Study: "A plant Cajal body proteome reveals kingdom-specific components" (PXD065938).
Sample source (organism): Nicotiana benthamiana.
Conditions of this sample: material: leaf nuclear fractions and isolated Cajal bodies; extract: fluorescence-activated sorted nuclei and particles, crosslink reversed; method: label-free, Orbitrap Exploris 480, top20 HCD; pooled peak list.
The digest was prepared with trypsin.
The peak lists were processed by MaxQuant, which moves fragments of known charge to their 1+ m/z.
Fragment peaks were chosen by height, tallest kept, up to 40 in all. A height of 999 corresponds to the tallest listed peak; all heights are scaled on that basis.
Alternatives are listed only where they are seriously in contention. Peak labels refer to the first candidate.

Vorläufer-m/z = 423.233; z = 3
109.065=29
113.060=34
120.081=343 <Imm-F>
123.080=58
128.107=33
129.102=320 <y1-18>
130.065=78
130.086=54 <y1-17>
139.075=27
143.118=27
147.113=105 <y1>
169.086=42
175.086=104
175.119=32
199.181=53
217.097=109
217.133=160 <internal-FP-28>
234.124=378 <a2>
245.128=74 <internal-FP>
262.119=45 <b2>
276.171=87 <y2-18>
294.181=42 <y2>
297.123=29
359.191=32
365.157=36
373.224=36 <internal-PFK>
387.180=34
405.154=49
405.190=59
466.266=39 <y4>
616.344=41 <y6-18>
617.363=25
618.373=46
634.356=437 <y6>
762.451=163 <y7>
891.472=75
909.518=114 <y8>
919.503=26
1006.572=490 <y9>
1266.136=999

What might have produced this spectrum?
NFPFKPATAFK
Probability correct: 99%
Competing matches: none

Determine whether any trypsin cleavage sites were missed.
It has none.

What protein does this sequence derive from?
Nuclear pore protein (NbNup93a, W6JPQ7), residues 223 to 233.